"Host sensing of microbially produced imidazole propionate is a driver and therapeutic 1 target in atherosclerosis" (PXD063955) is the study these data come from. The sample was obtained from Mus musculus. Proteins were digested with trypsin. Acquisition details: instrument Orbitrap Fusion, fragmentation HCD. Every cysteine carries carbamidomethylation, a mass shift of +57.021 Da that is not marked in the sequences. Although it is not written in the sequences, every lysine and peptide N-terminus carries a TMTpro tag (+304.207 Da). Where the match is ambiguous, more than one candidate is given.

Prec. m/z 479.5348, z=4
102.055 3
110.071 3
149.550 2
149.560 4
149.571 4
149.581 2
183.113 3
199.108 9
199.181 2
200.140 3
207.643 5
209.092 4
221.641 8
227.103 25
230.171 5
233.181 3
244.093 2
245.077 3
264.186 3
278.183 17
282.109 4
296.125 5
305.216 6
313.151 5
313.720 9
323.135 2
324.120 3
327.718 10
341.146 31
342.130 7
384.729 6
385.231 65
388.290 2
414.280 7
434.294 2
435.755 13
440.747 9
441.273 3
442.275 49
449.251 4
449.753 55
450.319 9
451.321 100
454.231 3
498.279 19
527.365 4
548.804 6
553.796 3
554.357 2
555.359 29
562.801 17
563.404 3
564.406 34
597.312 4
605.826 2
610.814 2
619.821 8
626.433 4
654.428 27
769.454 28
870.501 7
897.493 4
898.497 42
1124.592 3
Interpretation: HLVDEPQ[Deamidated]NLIK (confidence 0.95)
Chemical formula: C74[13C]14H145N17[15N]4O25
Monoisotopic mass: 1914.1072 Da
Mass error: +1.5 ppm
Intensity explained: 85%
Bonds covered: 10 of 10
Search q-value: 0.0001
From protein: Albumin (ALB, P02769)
Location: 402-412
Protein's organism: Bos taurus
Measured neutral mass: 1914.110 Da
Peaks accounted for: 451.32 y(1)+; 385.23 b(4)++; 449.75 b(5)++; 442.28 b(1)+; 898.50 b(5)+; 564.41 y(2)+; 341.15 int(PQ[Deamidated]N); 555.36 b(2)+; 769.45 b(4)+; 654.43 b(3)+; 227.10 int(EP); 498.28 b(6)++; 562.80 b(7)++; 278.18 b(2)++; 327.72 b(3)++; 199.11 int(EP-CO); 440.75 b(5)-H2O++; 221.64 b(1)++; 619.82 b(8)++; 414.28 a(1)+; 342.13 int(DEP); 870.50 a(5)+; 305.22 intact tag; 209.09 int(EP-H2O); 527.37 a(2)+; 626.43 a(3)+; 110.07 imm(H); 553.80 b(7)-H2O++; 245.08 int(DE); 102.06 imm(E); 324.12 int(DEP-H2O); 454.23 int(PQ[Deamidated]NL); 1124.59 b(7)+; 610.81 b(8)-H2O++; 434.29 y(1)-NH3+; 244.09 int(Q[Deamidated]N)